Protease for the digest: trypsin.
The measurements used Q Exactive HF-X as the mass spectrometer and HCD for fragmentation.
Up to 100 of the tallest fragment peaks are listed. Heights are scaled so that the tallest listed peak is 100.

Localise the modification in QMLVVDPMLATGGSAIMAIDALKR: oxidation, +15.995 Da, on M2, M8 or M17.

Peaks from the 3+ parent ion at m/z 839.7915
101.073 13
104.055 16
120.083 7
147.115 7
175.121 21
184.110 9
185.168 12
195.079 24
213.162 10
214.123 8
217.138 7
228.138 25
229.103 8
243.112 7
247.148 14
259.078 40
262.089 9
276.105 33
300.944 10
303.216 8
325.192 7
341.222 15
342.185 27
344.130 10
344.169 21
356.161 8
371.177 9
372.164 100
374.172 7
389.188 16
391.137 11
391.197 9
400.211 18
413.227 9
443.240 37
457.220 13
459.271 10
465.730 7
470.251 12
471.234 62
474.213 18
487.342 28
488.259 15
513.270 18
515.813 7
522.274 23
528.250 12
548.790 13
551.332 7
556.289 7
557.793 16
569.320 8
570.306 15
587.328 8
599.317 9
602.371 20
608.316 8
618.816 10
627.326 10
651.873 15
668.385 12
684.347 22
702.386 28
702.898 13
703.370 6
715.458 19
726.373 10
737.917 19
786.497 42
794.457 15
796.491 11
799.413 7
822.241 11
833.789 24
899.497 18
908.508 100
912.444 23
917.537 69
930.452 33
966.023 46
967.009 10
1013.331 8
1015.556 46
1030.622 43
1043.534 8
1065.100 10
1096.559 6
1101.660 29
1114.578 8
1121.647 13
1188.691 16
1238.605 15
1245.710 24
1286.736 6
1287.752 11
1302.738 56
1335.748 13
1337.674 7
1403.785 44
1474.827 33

The site turns out to be M2: QM(ox)LVVDPMLATGGSAIMAIDALKR. y(18)^2 at 908.508, y(19)^2 at 966.023 and y(20)^2 at 1015.556 can be matched with the modification on M2, but not with it on M8. For y(18)^2 at 908.508, y(8) at 917.537 and y(13) at 1302.738, M2 gives a match and placement on M17 gives none.

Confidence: confident
Identified fragments: y(18)^2 (908.508), b(3)-NH3 (372.164), y(8) (917.537), b(4)-NH3 (471.234), y(13) (1302.738), y(20)^2 (1015.556), y(19)^2 (966.023), y(14) (1403.785), y(9) (1030.622), y(7) (786.497), b(2)-NH3 (259.078), b(8) (930.452), y(15) (1474.827), b(2) (276.105), y(10) (1101.660), y(4) (487.342), y(12) (1245.710), precursor-H2O^3 (833.789), b(8)-H2O (912.444), b(6)-H2O (684.347), y(1) (175.121), y(5) (602.371), y(15)^2 (737.917), y(6) (715.458), y(18)-H2O^2 (899.497), b(3) (389.188), y(11) (1188.691), imm(M) (104.055), b(4) (488.259), b(5)-NH3 (570.306), y(16)^2 (794.457), y(13)^2 (651.873), a(1) (101.073), internal-DPML (457.220), internal-LV-CO (185.168), b(4)-H2O (470.251), y(21)^2 (1065.100), internal-LV (213.162), internal-DPM (344.130), y(8)^2 (459.271), b(3)-H2O (371.177), internal-PMLA (413.227), b(5)-H2O (569.320), internal-PM (229.103), y(2) (303.216), b(10) (1114.578), b(5) (587.328), b(9) (1043.534), b(7) (799.413), y(9)^2 (515.813), b(3)-CH4SO (325.192), y(10)^2 (551.332), b(10)-H2O (1096.559)